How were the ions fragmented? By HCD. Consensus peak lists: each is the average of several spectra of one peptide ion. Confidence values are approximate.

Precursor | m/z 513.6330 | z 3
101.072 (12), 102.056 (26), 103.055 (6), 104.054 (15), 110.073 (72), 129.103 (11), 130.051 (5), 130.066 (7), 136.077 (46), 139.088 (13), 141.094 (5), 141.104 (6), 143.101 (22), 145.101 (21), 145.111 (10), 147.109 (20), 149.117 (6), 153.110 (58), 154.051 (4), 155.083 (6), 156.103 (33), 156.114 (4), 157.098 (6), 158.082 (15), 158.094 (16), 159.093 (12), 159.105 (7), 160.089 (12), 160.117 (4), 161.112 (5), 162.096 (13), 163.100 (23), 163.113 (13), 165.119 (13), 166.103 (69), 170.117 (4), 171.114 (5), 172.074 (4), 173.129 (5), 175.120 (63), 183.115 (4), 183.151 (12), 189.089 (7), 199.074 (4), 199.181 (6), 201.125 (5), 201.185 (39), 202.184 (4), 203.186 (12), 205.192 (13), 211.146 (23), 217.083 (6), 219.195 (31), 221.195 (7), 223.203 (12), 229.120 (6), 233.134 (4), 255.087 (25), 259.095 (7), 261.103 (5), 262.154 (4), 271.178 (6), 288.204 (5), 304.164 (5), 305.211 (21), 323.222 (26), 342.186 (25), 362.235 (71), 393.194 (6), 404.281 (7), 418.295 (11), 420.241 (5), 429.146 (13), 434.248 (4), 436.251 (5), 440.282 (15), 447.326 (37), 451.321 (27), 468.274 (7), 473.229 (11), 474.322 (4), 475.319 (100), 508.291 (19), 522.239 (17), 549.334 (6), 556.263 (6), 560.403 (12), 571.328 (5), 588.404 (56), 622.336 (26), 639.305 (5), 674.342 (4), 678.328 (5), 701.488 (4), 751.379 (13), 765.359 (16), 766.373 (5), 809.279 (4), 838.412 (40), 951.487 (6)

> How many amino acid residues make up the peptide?
It contains 11 residues.

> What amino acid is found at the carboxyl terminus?
Arginine, R.

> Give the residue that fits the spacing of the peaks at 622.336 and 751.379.
Here the gap is 129.043, a match for glutamate (E) with its residue mass of 129.043.

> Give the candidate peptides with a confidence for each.
(+304.21)-GLLLSENGYLR
Probability correct: 0.99

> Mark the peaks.
y1 = 175.120, y2 = 288.204, y4 = 508.291, y5 = 622.336, y6 = 751.379, y7 = 838.412, y8 = 951.487, b1 = 362.235, b2 = 475.319, b3 = 588.404, b4 = 701.488, y1-NH3 = 158.094, y2-NH3 = 271.178, y3-NH3 = 434.248, a2 = 447.326, a3 = 560.403, imm(E) = 102.056, imm(Y) = 136.077, cleaved tag = 305.211

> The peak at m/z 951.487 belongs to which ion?
m/z 951.487: y8, the last 8 residues (LSENGYLR), charge 1+.

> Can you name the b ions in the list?
b1, b2, b3 and b4.

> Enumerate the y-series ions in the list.
y1, y2, y4, y5, y6, y7 and y8.

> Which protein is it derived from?
NADH-quinone oxidoreductase subunit L (nuoL, P33607), residues 582 to 592.